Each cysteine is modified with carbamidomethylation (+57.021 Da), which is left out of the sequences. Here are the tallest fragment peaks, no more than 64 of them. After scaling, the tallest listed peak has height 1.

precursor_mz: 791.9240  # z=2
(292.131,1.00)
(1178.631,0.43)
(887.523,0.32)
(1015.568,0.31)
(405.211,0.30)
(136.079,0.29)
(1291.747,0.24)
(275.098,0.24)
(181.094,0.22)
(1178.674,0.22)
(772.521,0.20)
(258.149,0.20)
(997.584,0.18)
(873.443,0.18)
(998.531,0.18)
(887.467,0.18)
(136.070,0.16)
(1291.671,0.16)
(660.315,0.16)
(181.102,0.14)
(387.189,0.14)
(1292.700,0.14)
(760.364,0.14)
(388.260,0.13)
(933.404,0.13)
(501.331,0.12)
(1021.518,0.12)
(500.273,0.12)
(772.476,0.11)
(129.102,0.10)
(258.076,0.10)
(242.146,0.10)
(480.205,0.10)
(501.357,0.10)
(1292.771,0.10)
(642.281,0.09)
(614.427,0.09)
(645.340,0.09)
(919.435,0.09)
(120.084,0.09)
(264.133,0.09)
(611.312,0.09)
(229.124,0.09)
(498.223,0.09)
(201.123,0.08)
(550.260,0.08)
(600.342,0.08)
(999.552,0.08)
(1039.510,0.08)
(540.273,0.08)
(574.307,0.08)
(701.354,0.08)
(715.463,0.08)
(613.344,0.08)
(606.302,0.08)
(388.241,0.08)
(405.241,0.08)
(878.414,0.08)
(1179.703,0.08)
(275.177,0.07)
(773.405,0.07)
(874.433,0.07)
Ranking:
1. YQIYQDGTLLIQK - 0.99
Modifications: none
Elemental formula: C73H115N17O22
Calculated mass: 1581.8403 Da
Explained intensity: 45%
Bond coverage: 8 of 12
Observed mass: 1581.833 Da
Stretches of unproven order: Y1-Q2, D6-G7, I11-K13
Identified fragments: 388.260 y3, 501.331 y4, 614.427 y5, 715.463 y6, 887.523 y8, 1015.568 y9, 1178.631 y10, 1291.747 y11, 292.131 b2, 405.211 b3, 129.102 y1-H2O, 258.149 y2-NH3, 997.584 y9-H2O, 275.098 b2-NH3, 550.260 b4-H2O, 1291.671 b11-NH3, 264.133 a2, 387.189 internal DGTL

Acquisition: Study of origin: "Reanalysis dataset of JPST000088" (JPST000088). Species: Homo sapiens. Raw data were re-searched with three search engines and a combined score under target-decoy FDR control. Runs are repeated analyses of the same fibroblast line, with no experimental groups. Protein digestion was performed with trypsin. Instrument of acquisition: TripleTOF 5600.